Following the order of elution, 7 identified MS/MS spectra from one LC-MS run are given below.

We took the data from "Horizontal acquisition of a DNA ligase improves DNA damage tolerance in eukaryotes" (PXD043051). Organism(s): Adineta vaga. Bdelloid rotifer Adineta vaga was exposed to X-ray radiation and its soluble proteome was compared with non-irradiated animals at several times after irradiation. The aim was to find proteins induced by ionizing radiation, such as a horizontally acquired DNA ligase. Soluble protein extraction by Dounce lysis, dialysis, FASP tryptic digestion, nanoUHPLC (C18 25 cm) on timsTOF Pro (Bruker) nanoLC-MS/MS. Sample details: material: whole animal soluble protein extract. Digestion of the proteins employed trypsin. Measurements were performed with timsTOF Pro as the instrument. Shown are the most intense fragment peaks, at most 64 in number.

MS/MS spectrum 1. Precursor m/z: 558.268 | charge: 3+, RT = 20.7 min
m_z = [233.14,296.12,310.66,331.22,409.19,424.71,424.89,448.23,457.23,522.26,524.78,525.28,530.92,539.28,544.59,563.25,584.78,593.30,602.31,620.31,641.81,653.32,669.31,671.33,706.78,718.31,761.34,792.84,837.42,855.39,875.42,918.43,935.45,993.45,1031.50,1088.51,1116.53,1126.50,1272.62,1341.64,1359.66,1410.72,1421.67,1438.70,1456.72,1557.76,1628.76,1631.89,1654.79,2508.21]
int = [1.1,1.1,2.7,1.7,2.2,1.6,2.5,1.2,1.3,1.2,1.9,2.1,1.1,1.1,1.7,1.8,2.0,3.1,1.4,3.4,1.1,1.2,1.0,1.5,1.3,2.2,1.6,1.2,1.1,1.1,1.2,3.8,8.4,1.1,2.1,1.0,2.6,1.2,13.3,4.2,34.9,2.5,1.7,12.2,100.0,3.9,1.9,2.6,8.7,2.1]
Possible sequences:
1) DTPSSHISLDSSDRR | 99%
Assigned peaks: {"b3-H2O": 296.12, "y5++": 310.66, "y2": 331.22, "y7++": 424.71, "int. PSSHI": 522.26, "y10-NH3++": 584.78, "y10++": 593.30, "y5-H2O": 602.31, "y5": 620.31, "y12-H2O++": 671.33, "y6-NH3": 718.31, "y8-NH3": 918.43, "y8": 935.45, "y9-NH3": 1031.50, "y11": 1272.62, "y12-H2O": 1341.64, "y12": 1359.66, "y13-H2O": 1438.70, "y13": 1456.72, "y14": 1557.76}

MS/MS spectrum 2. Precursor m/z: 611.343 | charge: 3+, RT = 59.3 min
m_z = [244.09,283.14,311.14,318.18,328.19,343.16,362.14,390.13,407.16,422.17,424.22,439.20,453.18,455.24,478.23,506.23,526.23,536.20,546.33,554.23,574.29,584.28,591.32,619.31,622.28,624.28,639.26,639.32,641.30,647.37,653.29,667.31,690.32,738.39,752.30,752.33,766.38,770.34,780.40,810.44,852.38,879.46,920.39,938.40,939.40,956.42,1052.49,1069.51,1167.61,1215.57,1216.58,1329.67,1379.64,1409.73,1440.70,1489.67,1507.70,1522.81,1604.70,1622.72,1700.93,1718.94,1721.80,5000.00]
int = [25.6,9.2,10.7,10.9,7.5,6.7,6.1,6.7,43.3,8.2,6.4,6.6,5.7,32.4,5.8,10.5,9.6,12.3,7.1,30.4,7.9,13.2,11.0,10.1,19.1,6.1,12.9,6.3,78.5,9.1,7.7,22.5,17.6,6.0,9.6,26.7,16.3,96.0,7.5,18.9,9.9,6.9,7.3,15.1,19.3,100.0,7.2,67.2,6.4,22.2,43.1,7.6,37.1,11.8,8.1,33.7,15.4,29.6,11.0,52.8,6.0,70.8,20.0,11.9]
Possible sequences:
1) IPVLEIDGGKYTIAQSK | 90%
Assigned peaks: {"y5": 546.33, "y6": 647.37, "y7": 810.44, "y11": 1167.61, "y13": 1409.73, "y14": 1522.81, "y16-H2O": 1700.93, "y16": 1718.94}

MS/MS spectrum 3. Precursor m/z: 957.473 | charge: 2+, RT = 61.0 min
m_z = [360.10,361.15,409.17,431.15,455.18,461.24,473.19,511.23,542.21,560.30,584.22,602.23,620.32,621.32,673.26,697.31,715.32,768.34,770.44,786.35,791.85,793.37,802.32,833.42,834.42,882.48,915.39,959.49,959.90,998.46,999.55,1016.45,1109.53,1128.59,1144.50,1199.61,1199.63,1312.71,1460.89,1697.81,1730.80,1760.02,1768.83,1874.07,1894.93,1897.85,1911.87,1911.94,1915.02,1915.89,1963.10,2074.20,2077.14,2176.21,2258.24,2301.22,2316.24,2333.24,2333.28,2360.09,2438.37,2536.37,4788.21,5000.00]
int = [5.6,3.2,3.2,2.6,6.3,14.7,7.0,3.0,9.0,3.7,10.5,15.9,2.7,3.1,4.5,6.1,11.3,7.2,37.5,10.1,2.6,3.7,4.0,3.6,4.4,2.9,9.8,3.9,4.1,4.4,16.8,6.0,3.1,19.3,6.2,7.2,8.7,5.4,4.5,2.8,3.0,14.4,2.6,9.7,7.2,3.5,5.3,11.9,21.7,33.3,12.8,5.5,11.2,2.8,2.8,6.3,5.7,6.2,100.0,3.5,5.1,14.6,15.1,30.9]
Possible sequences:
1) EIDDELAETQPLVDQAK | 99%
Assigned peaks: {"int. DDE": 360.10, "b4-H2O": 455.18, "y4": 461.24, "b4": 473.19, "y5": 560.30, "b5-H2O": 584.22, "b5": 602.23, "b6-H2O": 697.31, "b6": 715.32, "b7-H2O": 768.34, "y7": 770.44, "b7": 786.35, "b8": 915.39, "y9": 999.55, "b9": 1016.45, "y10": 1128.59, "b10": 1144.50, "y11": 1199.63, "y12": 1312.71}

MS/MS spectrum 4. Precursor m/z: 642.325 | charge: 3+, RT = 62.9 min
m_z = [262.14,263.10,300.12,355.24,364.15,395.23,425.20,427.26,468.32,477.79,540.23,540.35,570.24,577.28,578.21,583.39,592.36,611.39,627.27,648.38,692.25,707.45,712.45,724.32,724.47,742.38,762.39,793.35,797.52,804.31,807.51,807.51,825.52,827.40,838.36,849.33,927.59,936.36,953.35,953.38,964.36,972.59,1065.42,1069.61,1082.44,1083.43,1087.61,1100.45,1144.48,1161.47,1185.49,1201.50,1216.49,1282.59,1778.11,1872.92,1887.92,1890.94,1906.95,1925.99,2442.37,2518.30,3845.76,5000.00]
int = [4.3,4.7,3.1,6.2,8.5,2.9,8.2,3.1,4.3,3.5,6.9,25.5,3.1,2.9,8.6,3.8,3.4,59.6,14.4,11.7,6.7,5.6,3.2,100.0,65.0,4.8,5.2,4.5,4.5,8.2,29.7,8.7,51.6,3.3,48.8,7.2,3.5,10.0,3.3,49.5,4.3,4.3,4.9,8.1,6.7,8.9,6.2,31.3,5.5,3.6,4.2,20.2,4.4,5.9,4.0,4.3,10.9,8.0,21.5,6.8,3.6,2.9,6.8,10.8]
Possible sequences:
1) KQGLLALTFDNPSDYDK | 99%
Assigned peaks: {"y2": 262.14, "int. PSD": 300.12, "int. GLLA": 355.24, "int. TFD": 364.15, "y3": 425.20, "b9-H2O++": 477.79, "y4": 540.23, "b5": 540.35, "int. PSDYD": 578.21, "a6": 583.39, "b6": 611.39, "y5": 627.27, "b7-NH3": 707.45, "y6": 724.32, "b7": 724.47, "b14-NH3++": 742.38, "a8": 797.52, "b8-H2O": 807.51, "b8": 825.52, "y7": 838.36, "y8-NH3": 936.36, "y8": 953.38, "b9": 972.59, "b10-H2O": 1069.61, "y9-H2O": 1082.44, "y9-NH3": 1083.43, "b10": 1087.61, "y9": 1100.45, "y10": 1201.50}

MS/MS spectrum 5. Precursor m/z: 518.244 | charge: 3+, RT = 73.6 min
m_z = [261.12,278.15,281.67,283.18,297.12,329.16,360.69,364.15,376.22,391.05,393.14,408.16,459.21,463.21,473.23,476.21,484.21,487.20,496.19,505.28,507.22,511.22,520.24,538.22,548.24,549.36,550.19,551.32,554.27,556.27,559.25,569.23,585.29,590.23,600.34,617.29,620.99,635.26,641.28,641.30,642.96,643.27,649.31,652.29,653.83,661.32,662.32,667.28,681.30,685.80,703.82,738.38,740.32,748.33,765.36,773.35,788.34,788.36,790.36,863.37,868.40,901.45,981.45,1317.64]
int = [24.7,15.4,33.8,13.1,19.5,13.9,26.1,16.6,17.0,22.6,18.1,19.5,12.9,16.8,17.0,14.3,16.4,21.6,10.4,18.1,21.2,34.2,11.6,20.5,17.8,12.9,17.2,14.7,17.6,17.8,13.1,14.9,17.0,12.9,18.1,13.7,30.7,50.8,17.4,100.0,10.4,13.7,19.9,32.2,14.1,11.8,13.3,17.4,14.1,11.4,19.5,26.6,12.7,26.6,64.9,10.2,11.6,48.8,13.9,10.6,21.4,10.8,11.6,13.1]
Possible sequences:
1) KMDYNLFSEFMK | 99%
Assigned peaks: {"y2-NH3": 261.12, "y2": 278.15, "int. DYN": 393.14, "int. EFM": 408.16, "int. FSEF": 511.22, "y4": 554.27, "b5-NH3": 635.26, "y5": 641.30, "b11++": 703.82, "b6-NH3": 748.33, "b6": 765.36, "y6": 788.36, "y7": 901.45, "b8-H2O": 981.45}

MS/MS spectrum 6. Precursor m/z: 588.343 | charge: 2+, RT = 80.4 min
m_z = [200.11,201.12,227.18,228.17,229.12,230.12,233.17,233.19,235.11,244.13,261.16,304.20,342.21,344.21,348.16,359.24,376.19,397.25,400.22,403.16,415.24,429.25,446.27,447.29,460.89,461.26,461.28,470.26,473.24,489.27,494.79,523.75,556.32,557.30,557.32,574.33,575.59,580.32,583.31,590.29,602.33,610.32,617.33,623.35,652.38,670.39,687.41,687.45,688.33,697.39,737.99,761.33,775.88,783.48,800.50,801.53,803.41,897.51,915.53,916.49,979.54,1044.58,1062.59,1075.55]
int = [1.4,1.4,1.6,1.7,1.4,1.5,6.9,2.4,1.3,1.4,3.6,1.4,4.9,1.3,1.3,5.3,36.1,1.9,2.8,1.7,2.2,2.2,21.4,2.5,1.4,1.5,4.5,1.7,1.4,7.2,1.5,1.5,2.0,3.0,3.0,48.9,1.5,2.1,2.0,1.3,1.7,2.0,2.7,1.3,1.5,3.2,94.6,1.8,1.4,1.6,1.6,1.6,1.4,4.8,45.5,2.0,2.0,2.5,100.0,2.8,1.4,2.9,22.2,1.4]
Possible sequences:
1) LFDILQSALR | 99%
Assigned peaks: {"a2": 233.17, "b2": 261.16, "y3-NH3": 342.21, "y6++": 344.21, "y3": 359.24, "b3": 376.19, "int. LQSA": 400.22, "y4-NH3": 429.25, "y4": 446.27, "a4": 461.28, "int. DILQ": 470.26, "b4": 489.27, "y5-H2O": 556.32, "y5-NH3": 557.30, "y5": 574.33, "y6-NH3": 670.39, "y6": 687.41, "y7-NH3": 783.48, "y7": 800.50, "y8-H2O": 897.51, "y8": 915.53, "y9-H2O": 1044.58, "y9": 1062.59}

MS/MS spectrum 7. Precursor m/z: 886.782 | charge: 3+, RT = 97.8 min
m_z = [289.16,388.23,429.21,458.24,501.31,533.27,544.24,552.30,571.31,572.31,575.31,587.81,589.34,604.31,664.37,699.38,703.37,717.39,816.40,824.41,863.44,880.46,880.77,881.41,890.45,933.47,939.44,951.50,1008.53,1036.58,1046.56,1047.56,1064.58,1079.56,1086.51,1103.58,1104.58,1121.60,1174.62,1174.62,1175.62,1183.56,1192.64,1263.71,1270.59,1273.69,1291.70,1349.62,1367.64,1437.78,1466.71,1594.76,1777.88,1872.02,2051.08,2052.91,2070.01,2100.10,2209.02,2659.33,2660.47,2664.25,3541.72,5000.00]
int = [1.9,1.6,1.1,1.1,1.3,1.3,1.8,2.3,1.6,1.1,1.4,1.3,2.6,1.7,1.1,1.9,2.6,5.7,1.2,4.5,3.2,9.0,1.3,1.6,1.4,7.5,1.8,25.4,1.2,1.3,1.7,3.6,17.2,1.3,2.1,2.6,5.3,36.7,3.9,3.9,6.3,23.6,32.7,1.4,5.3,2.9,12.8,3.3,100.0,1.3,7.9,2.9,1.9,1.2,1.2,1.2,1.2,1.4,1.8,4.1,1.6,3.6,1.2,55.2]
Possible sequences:
1) QLSFLQYAIGAVPSPFDC[Carbamidomethyl]YLVNR | 99%
Assigned peaks: {"y2": 289.16, "y3": 388.23, "b4-H2O": 458.24, "y4": 501.31, "int. PSPFD": 544.24, "b5-NH3": 572.31, "b5": 589.34, "y5": 664.37, "b6-H2O": 699.38, "b6": 717.39, "y6": 824.41, "b7-NH3": 863.44, "b7": 880.46, "y7": 939.44, "b8": 951.50, "a9": 1036.58, "b9-NH3": 1047.56, "b9": 1064.58, "y8": 1086.51, "b10-H2O": 1103.58, "b10-NH3": 1104.58, "b10": 1121.60, "b11-H2O": 1174.62, "b11-NH3": 1175.62, "y9": 1183.56, "b11": 1192.64, "a12": 1263.71, "y10": 1270.59, "b12-H2O": 1273.69, "b12": 1291.70, "y11-H2O": 1349.62, "y11": 1367.64, "y12": 1466.71, "y14": 1594.76, "y18": 2070.01}